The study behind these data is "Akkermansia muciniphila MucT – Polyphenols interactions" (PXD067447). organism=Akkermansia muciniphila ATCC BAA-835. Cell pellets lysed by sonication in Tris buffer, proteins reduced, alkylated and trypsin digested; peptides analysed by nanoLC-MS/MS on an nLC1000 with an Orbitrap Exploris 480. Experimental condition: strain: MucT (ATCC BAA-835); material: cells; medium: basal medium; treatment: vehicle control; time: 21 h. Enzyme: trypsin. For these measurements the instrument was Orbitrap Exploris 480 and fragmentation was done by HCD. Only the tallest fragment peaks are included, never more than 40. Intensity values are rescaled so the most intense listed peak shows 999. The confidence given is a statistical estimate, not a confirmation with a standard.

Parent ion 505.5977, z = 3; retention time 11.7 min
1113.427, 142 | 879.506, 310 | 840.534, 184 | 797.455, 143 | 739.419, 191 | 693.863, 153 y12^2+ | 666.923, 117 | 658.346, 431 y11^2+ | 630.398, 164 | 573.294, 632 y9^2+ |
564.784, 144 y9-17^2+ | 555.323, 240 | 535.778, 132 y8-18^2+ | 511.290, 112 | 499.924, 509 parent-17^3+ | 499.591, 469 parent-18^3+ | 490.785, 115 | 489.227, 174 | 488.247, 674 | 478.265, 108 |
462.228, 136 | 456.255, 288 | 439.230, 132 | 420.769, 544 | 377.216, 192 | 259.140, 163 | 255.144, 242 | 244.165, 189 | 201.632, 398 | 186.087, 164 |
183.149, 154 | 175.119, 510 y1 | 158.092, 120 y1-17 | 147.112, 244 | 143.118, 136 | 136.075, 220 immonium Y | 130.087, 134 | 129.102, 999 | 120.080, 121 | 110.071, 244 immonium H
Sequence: QAGIGNHETRYLR
Estimated confidence: strong, 90%
Modifications: none | Molecular formula: C64H103N23O20 | Precursor error: -2.4 ppm | Matched intensity: 34% | Backbone bonds with an ion: 4 of 12 | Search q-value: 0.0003 | Protein's organism: Akkermansia muciniphila